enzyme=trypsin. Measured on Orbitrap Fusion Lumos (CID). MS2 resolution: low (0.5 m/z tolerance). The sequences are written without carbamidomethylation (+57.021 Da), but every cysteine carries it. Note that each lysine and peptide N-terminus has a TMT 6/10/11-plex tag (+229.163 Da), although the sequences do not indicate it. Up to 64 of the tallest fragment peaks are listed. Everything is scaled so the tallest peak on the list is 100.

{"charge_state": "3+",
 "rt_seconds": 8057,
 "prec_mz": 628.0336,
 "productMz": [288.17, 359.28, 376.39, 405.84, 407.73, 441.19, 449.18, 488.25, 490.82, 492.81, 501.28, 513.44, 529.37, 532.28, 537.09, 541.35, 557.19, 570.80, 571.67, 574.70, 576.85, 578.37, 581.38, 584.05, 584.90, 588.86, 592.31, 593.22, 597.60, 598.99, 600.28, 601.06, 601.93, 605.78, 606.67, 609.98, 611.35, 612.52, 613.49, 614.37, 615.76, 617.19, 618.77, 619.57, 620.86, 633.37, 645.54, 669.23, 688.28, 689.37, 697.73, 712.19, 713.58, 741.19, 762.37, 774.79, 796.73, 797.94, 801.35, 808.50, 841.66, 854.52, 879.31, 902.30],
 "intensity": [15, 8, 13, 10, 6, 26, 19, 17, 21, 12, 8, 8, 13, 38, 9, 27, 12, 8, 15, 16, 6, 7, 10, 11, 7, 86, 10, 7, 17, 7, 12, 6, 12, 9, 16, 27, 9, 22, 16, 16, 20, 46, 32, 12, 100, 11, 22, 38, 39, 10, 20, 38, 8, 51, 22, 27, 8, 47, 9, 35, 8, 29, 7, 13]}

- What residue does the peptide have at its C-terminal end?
  R = arginine.

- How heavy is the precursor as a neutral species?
  1881.079 Da, which is the difference m/z − 1.00728 multiplied by 3.

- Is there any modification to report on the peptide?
  Negative.

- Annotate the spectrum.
  288.17 y2; 359.28 y3; 488.25 y4; 490.82 b8²⁺; 501.28 y9²⁺; 532.28 b9-H2O²⁺; 537.09 y10²⁺; 541.35 b9²⁺; 588.86 b10-H2O²⁺; 600.28 y5-NH3; 617.19 y5; 633.37 b11²⁺; 688.28 y6; 689.37 y6 13C; 762.37 b13²⁺; 797.94 b14²⁺; 801.35 y7; 854.52 b15²⁺; 902.30 y8

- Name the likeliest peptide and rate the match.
  LAGPELAVTLAEEALR, 99%

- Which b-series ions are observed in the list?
  b8, b9, b11, b13, b14 and b15.